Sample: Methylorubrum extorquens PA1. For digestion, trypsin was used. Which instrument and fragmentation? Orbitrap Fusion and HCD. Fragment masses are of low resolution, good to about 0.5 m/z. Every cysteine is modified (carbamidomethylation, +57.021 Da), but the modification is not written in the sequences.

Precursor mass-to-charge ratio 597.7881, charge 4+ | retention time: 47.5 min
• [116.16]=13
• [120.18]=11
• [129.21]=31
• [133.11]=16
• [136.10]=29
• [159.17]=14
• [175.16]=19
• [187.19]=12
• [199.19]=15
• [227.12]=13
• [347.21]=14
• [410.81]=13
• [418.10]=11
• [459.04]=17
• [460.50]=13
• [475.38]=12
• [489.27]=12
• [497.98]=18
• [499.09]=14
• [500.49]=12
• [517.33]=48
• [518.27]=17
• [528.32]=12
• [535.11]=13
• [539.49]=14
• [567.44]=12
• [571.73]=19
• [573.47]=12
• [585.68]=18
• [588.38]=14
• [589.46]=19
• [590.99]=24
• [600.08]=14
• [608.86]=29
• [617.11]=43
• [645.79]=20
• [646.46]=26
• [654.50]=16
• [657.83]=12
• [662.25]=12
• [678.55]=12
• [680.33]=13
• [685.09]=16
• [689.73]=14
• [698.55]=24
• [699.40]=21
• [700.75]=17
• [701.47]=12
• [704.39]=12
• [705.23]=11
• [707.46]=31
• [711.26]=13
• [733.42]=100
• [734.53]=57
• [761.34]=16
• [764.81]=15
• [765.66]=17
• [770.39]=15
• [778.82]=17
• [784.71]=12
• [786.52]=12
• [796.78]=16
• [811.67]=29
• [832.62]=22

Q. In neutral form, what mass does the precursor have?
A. By the relation M = (m/z − 1.00728) × 4, M is 2387.123 Da.

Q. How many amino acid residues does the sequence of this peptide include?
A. It contains 20 residues.

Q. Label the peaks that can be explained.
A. y1 (175.16), y4 (517.33), y5 (646.46), y6 (733.42), y7 (832.62), y11^2 (707.46), b11^2 (617.11), b13^2 (778.82), Y immonium (136.10), W immonium (159.17), y4 M+1 (518.27), y6 M+1 (734.53)

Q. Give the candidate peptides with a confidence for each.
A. FKGAEKTNVEEYCVSEGWVR
Confidence: firm, 99%

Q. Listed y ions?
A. y1, y4, y5, y6, y7 and y11.